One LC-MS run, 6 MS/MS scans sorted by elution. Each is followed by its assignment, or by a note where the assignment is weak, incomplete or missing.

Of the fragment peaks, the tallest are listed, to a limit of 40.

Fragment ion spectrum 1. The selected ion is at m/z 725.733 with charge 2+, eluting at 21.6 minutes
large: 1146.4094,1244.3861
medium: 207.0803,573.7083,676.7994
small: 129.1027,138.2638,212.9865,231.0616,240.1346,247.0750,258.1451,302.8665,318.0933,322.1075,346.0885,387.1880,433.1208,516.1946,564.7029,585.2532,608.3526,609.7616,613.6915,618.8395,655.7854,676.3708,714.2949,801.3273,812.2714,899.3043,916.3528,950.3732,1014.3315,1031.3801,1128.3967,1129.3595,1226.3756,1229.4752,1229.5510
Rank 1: KEES[Phospho]EESDDDMG, 99%
PTMs: phosphorylation on S4
Formula: C51H80N13O32PS
Termini: one end was not made by the enzyme
Peaks accounted for:
- b10, 1244.3861
- b10-H3PO4, 1146.4094
- y2, 207.0803
- b10-H3PO4^2+, 573.7083
- b6, 812.2714
- int(SDDD), 433.1208
- b6-H3PO4, 714.2949
- int(DD), 231.0616
- b9, 1129.3595
- b9-H3PO4^2+, 516.1946
- b8, 1014.3315
- int(DDD), 346.0885
- b5-H3PO4, 585.2532
- b10-H2O, 1226.3756
- b2-H2O, 240.1346
- int(DM), 247.0750
- b3, 387.1880
- b7, 899.3043
- b7-H3PO4, 801.3273
- int(SDD), 318.0933
- b8-H3PO4, 916.3528
- y3, 322.1075
- b9-H3PO4, 1031.3801
- b10-H2O^2+, 613.6915
- b2, 258.1451

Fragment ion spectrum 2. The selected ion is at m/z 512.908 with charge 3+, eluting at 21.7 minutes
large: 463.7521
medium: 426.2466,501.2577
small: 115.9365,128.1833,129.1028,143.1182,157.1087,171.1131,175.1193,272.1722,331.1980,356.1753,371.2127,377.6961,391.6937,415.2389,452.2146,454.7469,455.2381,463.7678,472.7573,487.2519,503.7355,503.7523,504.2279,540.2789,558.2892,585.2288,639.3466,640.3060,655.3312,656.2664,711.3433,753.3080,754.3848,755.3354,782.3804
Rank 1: AERPGEAAVASS[Phospho]PSK, 75%; else AERPGEAAVAS[Phospho]SPSK, 15%
From protein: Myristoylated alanine-rich C-kinase substrate (MARCKS, P29966)
Location: 16-30
Peaks accounted for, assuming the first:
- b8, 782.3804
- y6, 656.2664
- b7, 711.3433
- b8^2+, 391.6937
- b6, 640.3060
- y3, 331.1980
- y7, 755.3354
- b7^2+, 356.1753
- y5, 585.2288
- y6-H3PO4, 558.2892
- a8, 754.3848
- y5-H3PO4, 487.2519
- y1-H2O, 129.1028

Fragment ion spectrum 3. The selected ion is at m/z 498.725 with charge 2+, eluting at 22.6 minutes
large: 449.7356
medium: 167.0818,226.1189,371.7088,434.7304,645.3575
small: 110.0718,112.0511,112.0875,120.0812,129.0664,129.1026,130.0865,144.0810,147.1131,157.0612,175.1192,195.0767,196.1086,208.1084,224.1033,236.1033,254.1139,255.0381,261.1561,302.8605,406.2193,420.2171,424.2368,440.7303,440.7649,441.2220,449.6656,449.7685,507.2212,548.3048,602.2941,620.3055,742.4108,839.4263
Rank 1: SS[Phospho]PPSSLNK, 95%
PTMs: phosphorylation on S2
Formula: C38H66N11O18P
From protein: Plasma membrane calcium-transporting ATPase 2 (ATP2B2, Q01814)
Location: 1200-1208
Termini: one end was not made by the enzyme
Peaks accounted for:
- prec-H3PO4^2+, 449.7356
- y6, 645.3575
- y7^2+, 371.7088
- y1-H2O, 129.1026
- y7, 742.4108
- y1, 147.1131
- b3-H3PO4, 254.1139
- b2, 255.0381
- y2, 261.1561
- b2-H3PO4, 157.0612
- y5, 548.3048
- y8-H3PO4^2+, 406.2193
- y1-NH3, 130.0865

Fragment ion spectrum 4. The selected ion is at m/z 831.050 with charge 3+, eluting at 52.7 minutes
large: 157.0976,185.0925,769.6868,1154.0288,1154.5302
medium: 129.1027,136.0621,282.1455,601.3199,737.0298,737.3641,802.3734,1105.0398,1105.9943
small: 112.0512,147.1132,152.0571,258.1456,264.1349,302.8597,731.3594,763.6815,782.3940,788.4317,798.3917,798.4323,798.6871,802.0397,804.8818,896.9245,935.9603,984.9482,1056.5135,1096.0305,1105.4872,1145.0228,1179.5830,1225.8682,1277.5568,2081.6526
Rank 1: SPPPSGPPSATHTPFHQS[Phospho]PVEEK, 90%
PTMs: phosphorylation on S18
Formula: C107H160N29O38P
From protein: Microtubule-associated protein 1A (MAP1A, P78559)
Location: 996-1018
Termini: one end was not made by the enzyme
Peaks accounted for:
- a2, 157.0976
- y21^2+ isotope, 1154.5302
- b2, 185.0925
- y21^3+, 769.6868
- y21^2+, 1154.0288
- y21-H3PO4^2+, 1105.0398
- b3, 282.1455
- y5, 601.3199
- y1-H2O, 129.1027
- y20-H3PO4^2+, 1056.5135
- y10, 1277.5568
- y21-H2O^2+, 1145.0228
- y1, 147.1132
- y22^3+, 802.0397
- b16^2+, 798.3917
- b3-H2O, 264.1349
- b18-H3PO4^2+, 896.9245
- y17^2+, 984.9482
- y17-H3PO4^2+, 935.9603
- y10-H3PO4, 1179.5830
- y2-H2O, 258.1456

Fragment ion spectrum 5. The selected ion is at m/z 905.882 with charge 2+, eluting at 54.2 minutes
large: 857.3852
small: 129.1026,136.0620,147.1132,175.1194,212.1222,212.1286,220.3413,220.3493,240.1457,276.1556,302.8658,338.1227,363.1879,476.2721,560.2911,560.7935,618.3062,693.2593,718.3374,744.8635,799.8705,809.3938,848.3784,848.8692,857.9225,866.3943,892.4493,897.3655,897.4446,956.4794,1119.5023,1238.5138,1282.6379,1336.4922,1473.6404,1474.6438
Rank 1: RT[Phospho]PEEGGYSYDISEK, 90%
PTMs: phosphorylation on T2
Formula: C74H112N19O32P
From protein: Microtubule-associated protein 1B (MAP1B, P46821)
Location: 1948-1962
Termini: one end was not made by the enzyme
Peaks accounted for:
- b2, 338.1227
- y1-H2O, 129.1026
- y4, 476.2721
- y3, 363.1879
- prec-NH3^2+, 897.3655
- y1, 147.1132
- y13, 1473.6404
- y2, 276.1556
- b5, 693.2593
- b2-H3PO4, 240.1457

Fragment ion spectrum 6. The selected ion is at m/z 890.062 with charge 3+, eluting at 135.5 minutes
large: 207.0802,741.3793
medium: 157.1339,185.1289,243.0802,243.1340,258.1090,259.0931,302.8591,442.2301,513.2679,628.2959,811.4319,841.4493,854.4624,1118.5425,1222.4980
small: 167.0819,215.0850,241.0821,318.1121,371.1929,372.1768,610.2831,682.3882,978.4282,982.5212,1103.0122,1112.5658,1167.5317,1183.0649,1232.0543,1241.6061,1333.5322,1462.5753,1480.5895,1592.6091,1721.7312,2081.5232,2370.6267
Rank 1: AIEQADLLQEEDES[Phospho]PRSVLEEMG, 60%; else AIEQADLLQEEDESPRS[Phospho]VLEEMG, 30%
From protein: AP-1 complex subunit sigma-1A (AP1S1, P61966)
Location: 134-156
Peaks accounted for, assuming the first:
- y2, 207.0802
- b7, 741.3793
- a2, 157.1339
- b8, 854.4624
- b6, 628.2959
- int(EE), 259.0931
- b2, 185.1289
- int(EQ), 258.1090
- int(IE), 243.1340
- b5, 513.2679
- b4, 442.2301
- int(EE-H2O), 241.0821
- y3-H2O, 318.1121
- int(LEE), 372.1768
- int(IEQ), 371.1929
- b9, 982.5212
- int(PRSVLE), 682.3882
- b6-H2O, 610.2831

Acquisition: This one is from Homo sapiens. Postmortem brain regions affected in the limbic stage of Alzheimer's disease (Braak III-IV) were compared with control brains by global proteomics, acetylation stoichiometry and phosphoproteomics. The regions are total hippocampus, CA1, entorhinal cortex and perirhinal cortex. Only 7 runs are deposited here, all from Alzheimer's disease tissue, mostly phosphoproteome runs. Experimental condition: material: brain tissue, entorhinal cortex; clinical group: Alzheimer's disease (Braak stage III-IV); extract: Fe(III)-IMAC phosphopeptide enrichment. Protease: trypsin. Recorded with HCD fragmentation (instrument: Q Exactive HF).